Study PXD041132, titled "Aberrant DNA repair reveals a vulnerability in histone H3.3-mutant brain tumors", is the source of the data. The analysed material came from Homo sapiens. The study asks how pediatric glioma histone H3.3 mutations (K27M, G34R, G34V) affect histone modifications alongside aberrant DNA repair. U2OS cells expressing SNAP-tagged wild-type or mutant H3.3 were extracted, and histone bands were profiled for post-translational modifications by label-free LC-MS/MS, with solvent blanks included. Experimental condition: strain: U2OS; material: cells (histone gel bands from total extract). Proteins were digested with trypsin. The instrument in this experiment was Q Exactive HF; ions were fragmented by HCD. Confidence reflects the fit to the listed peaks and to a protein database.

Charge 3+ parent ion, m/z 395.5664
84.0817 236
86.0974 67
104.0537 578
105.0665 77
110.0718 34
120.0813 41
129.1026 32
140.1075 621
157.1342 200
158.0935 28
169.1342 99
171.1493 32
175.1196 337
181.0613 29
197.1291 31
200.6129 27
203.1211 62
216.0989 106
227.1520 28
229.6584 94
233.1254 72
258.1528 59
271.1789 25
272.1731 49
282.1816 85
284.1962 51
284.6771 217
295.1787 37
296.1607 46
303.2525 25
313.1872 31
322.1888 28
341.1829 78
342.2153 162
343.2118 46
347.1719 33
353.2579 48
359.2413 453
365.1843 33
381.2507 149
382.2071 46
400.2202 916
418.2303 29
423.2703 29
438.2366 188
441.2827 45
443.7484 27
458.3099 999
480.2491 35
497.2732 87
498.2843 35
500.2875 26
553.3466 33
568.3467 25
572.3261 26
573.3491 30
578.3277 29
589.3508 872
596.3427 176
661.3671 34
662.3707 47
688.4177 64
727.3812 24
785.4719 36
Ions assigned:
mz,ion
175.1196,y1
359.2413,y2
458.3099,y3
229.6584,y3++
589.3508,y4
295.1787,y4++
688.4177,y5
785.4719,y6
216.0989,b2
400.2202,b3
200.6129,b3++
497.2732,b4
596.3427,b5
727.3812,b6
158.0935,y1-NH3
342.2153,y2-NH3
441.2827,y3-NH3
572.3261,y4-NH3
382.2071,b3-H2O
480.2491,b4-NH3
578.3277,b5-H2O
568.3467,a5
169.1342,internal PV-CO
197.1291,internal PV
282.1816,internal K(+56.03)P
284.1962,internal VK(+56.03)
313.1872,internal QK(+56.03)
381.2507,internal K(+56.03)PV
104.0537,immonium M
Match: SQK(+56.03)PVMVK(+56.03)R
Estimated confidence: 90%
Modified residues: propionylation on K3 and propionylation on K8 | Chemical formula: C52H93N15O14S | Calculated monoisotopic mass: 1183.6747 Da | Error: +2.2 ppm | Share of listed intensity explained: 68% | Bonds covered: 7 of 8 | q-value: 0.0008 | Protein's organism: Homo sapiens | Observed mass: 1183.677 Da